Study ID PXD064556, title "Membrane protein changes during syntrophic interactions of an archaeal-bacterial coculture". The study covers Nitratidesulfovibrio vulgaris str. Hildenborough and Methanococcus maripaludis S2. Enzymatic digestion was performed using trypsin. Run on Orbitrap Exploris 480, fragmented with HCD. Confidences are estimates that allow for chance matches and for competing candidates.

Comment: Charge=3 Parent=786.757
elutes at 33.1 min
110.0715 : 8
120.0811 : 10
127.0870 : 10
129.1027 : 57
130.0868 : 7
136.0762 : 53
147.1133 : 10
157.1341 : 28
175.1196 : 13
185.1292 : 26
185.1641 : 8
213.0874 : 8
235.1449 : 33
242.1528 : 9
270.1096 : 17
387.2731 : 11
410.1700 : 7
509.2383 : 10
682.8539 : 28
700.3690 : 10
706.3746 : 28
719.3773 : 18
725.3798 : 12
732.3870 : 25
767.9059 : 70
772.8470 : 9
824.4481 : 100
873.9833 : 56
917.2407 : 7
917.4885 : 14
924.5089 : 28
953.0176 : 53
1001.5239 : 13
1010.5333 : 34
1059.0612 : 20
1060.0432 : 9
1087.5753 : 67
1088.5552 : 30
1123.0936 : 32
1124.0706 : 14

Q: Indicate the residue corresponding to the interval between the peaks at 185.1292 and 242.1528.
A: The gap is 57.0236, which matches glycine (G), residue mass 57.0215.

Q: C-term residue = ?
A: Arginine, R.

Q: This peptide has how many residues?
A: It contains 23 residues.

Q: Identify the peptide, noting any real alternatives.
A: IAGPDGTVIAVGLSNYGDRDLVR
Estimated confidence: 99%

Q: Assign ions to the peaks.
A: {"175.1196": "y1", "387.2731": "y3", "682.8539": "y12 2+", "732.3870": "y13 2+", "767.9059": "y14 2+", "873.9833": "y16 2+", "924.5089": "y17 2+", "953.0176": "y18 2+", "1010.5333": "y19 2+", "1059.0612": "y20 2+", "706.3746": "y20 3+", "1087.5753": "y21 2+", "725.3798": "y21 3+", "1123.0936": "y22 2+", "185.1292": "b2", "242.1528": "b3", "824.4481": "b9", "1001.5239": "y19-H2O 2+", "157.1341": "a2", "213.0874": "int PD", "270.1096": "int GPD", "136.0762": "imm Y"}